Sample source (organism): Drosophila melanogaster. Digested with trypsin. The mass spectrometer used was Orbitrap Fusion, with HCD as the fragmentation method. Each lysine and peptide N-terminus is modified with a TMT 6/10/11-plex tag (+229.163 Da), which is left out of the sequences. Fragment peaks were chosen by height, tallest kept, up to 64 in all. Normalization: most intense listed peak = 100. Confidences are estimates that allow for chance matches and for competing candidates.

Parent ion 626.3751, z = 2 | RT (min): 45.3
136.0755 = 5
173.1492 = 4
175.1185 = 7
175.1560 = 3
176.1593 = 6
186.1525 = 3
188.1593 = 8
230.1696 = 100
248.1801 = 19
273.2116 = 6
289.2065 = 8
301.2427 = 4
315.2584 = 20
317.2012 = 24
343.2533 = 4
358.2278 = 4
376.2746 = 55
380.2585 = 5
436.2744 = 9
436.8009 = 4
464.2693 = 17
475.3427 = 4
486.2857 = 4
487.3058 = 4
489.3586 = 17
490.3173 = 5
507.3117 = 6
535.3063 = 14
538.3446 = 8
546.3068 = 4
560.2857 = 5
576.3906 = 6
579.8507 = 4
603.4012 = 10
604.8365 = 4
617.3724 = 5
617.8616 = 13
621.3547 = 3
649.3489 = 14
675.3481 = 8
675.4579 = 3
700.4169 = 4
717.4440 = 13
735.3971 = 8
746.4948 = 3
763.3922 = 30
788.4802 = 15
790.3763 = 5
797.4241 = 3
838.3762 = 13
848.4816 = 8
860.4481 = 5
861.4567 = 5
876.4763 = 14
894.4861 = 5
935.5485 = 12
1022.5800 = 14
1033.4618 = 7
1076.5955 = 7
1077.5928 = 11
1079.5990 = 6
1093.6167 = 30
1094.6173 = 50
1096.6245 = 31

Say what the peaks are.
ion	m/z
tag ion	230.1696
a1	289.2065
b1	317.2012
y1	376.2746
a2	436.2744
b2	464.2693
y2	489.3586
a3	507.3117
b3	535.3063
y3	603.4012
precursor-18^2	617.3724
precursor-17^2	617.8616
a4	621.3547
b4	649.3489
y4-17	700.4169
y4	717.4440
a5	735.3971
b5	763.3922
y5	788.4802
a6	848.4816
b6	876.4763
y6	935.5485

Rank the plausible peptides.
SFANNIK
Match confidence: very high

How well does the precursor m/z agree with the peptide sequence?
Referenced to the computed m/z of 626.3767, the error is -2.6 ppm.

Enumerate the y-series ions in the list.
y1, y2, y3, y4, y5 and y6.